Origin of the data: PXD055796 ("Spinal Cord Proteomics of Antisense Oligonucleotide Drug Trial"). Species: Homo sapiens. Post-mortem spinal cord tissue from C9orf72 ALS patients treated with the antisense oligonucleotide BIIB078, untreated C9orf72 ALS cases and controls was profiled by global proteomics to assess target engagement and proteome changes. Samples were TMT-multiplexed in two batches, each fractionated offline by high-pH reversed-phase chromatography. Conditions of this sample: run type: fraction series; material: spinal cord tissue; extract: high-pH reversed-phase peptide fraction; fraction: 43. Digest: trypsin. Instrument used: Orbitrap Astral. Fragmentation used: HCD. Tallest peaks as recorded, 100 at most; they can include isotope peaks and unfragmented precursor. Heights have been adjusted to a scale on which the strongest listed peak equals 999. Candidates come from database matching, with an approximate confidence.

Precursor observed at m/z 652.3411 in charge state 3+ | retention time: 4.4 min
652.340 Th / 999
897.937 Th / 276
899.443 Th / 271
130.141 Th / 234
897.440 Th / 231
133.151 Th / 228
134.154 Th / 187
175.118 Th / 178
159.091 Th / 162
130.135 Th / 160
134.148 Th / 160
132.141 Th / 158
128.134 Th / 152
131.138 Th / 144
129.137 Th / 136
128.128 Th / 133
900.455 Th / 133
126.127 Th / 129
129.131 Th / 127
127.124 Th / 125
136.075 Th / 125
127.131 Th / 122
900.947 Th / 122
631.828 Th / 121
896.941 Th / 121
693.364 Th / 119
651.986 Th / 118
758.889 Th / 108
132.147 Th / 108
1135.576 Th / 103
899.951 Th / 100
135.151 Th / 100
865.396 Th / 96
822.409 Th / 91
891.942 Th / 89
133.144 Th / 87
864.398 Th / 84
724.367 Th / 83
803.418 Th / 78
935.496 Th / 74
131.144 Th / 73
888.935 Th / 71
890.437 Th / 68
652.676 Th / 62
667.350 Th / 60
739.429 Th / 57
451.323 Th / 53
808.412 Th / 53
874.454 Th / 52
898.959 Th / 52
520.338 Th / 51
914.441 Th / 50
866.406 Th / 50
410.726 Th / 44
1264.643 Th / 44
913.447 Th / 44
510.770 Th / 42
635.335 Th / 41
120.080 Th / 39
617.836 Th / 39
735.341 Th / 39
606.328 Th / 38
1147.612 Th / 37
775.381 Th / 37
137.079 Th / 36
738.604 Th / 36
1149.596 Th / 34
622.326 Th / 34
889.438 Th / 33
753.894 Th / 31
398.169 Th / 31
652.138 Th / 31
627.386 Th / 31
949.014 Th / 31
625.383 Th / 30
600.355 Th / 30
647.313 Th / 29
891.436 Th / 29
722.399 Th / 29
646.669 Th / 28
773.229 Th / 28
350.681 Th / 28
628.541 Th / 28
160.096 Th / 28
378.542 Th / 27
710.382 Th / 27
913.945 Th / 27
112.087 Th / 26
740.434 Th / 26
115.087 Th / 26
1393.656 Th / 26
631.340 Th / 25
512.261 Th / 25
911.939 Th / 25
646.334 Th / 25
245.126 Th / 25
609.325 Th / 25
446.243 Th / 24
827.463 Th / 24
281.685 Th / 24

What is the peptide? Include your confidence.
  (tmtpro)-TREEAELEANSVFR (confidence 99%)

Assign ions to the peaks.
175.118 = y1, 622.326 = y5, 693.364 = y6, 822.409 = y7, 935.496 = y8, 1135.576 = y10, 1393.656 = y12, 775.381 = y13++, 281.685 = b2++, 410.726 = b4++, 446.243 = b5++, 510.770 = b6++, 631.828 = b8++, 667.350 = b9++, 724.367 = b10++, 803.418 = b4-NH3, 874.454 = b5-NH3, 758.889 = b11-H2O++, 808.412 = b12-H2O++, 646.334 = precursor-H2O+++, 652.340 = precursor+++, 112.087 = imm R-NH3, 120.080 = imm F, 126.127 = reporter, 127.124 = reporter, 127.131 = reporter, 128.128 = reporter, 128.134 = reporter, 129.131 = reporter, 129.137 = reporter, 130.135 = reporter, 130.141 = reporter, 131.138 = reporter, 131.144 = reporter, 132.141 = reporter, 132.147 = reporter, 133.144 = reporter, 133.151 = reporter, 134.148 = reporter, 134.154 = reporter, 135.151 = reporter, 646.669 = precursor-H2O+++ M+1, 652.676 = precursor+++ M+1

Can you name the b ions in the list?
b2, b4, b5, b6, b8, b9 and b10.

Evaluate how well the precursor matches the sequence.
The error is -3.4 ppm, given a calculated m/z of 652.3433.

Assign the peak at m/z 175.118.
Ion: y1. m/z: 175.118. Corresponds to the last residue (R), charge 1+.

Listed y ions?
y1, y5, y6, y7, y8, y10, y12 and y13.